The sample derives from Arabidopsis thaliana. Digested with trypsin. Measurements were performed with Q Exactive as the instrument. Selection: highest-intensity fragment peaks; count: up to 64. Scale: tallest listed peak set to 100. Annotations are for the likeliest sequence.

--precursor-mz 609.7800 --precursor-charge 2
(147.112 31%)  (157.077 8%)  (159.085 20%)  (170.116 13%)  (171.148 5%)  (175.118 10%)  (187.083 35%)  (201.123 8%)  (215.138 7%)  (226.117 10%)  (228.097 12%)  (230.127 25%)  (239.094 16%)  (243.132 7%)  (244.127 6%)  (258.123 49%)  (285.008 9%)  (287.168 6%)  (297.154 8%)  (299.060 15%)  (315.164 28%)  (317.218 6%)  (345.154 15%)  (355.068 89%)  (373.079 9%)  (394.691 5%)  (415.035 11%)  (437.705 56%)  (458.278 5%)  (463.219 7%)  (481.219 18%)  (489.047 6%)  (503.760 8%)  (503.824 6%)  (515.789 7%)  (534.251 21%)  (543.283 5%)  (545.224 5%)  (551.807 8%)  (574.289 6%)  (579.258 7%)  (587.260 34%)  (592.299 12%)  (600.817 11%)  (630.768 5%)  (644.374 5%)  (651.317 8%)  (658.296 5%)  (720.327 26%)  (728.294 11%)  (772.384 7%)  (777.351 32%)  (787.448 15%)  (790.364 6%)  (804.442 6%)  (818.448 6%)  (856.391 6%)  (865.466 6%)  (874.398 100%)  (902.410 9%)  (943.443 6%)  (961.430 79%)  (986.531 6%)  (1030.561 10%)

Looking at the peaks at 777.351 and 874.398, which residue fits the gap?
The separation is 97.047, consistent with proline (P) at residue mass 97.053.

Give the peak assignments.
- 147.112: y1+
- 534.251: y5+
- 720.327: y6+
- 777.351: y7+
- 874.398: y8+
- 437.705: y8++
- 961.430: y9+
- 481.219: y9++
- 258.123: b2+
- 345.154: b3+
- 244.127: y2-H2O+
- 315.164: y3-H2O+
- 856.391: y8-H2O+
- 230.127: a2+

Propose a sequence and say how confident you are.
AWSPGWSNADK
ID confidence: almost certain

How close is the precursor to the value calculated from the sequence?
Theory gives m/z 609.7805; the error is then -0.9 ppm.

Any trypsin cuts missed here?
Zero missed sites.

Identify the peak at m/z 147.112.
You are looking at y1+ at m/z 147.112, which corresponds to the last residue (K), charge 1+.